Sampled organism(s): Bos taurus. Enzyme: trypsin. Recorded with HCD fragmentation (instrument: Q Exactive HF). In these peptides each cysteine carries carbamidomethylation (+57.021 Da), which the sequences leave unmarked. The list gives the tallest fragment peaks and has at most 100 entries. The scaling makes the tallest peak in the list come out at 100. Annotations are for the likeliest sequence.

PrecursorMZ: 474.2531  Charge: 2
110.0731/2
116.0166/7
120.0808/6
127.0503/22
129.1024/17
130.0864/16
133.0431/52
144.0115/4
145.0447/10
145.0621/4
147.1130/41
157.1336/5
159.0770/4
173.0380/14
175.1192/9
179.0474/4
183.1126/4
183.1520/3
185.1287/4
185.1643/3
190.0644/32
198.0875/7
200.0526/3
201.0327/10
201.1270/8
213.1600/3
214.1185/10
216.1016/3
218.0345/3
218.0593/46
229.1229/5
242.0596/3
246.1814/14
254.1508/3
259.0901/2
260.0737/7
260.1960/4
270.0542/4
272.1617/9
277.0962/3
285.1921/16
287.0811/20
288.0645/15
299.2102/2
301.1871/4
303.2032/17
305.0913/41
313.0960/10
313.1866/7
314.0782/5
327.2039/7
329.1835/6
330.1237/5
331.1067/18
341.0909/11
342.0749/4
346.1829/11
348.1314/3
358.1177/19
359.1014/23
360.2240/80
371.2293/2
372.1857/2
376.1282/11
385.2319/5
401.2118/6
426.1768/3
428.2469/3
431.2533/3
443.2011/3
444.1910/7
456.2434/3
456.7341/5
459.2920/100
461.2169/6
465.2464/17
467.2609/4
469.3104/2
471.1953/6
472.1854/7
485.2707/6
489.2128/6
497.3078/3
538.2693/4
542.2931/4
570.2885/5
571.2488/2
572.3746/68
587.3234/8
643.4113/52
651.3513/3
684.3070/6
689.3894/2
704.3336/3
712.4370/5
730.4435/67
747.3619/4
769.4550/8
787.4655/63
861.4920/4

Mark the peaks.
147.11 y1
246.18 y2
303.20 y3
360.22 y4
459.29 y5
572.37 y6
643.41 y7
730.44 y8
787.47 y9
218.06 b2
305.09 b3
376.13 b4
489.21 b5
129.10 y1-H2O
130.09 y1-NH3
285.19 y3-H2O
712.44 y8-H2O
769.46 y9-H2O
385.23 y9-H2O++
287.08 b3-H2O
358.12 b4-H2O
684.31 b8-H2O
133.04 a1
190.06 a2
277.10 a3
348.13 a4
461.22 a5
465.25 precursor-H2O++
127.05 internal GS-H2O
145.06 internal GS
157.13 internal AI-CO
159.08 internal SA
185.13 internal AI
185.16 internal IV-CO
213.16 internal IV
214.12 internal VGG
254.15 internal SAI-H2O
272.16 internal SAI
313.19 internal VGGV
327.20 internal IVGG
329.18 internal GSAI
371.23 internal SAIV

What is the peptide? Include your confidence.
CGSAIVGGVK
Conf.: very high

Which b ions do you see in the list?
b2, b3, b4 and b5.